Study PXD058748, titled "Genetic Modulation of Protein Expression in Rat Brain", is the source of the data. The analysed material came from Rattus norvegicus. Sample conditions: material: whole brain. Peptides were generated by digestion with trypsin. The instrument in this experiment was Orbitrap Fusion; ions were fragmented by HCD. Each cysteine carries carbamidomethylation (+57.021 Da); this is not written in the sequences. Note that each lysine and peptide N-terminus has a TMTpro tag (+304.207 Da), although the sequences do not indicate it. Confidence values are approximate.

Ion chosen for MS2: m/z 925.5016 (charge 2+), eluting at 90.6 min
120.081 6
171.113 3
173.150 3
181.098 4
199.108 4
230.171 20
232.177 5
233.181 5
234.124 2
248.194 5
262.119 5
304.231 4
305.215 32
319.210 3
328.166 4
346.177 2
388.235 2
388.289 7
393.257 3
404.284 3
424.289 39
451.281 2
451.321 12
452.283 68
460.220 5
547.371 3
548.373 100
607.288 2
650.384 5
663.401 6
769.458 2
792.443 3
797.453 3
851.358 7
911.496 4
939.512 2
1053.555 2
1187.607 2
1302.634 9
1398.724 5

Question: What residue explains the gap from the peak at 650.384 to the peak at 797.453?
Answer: The separation is 147.069, consistent with phenylalanine (F) at residue mass 147.068.

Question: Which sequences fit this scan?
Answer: FPTFNFEDPK (near certain)

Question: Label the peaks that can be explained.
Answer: 120.08 -> imm(F); 171.11 -> int PT-CO; 181.10 -> int PT-H2O; 199.11 -> int PT; 234.12 -> int FN-CO; 262.12 -> int FN; 305.22 -> whole tag; 328.17 -> int PTF-H2O; 346.18 -> int PTF; 424.29 -> a(1); 451.32 -> y(1); 452.28 -> b(1); 460.22 -> int PTFN; 548.37 -> y(2); 607.29 -> int PTFNF; 650.38 -> b(3); 663.40 -> y(3); 769.46 -> a(4); 792.44 -> y(4); 797.45 -> b(4); 911.50 -> b(5); 939.51 -> y(5); 1053.56 -> y(6); 1187.61 -> b(7); 1302.63 -> b(8); 1398.72 -> y(9)

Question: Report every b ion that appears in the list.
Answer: b1, b3, b4, b5, b7 and b8.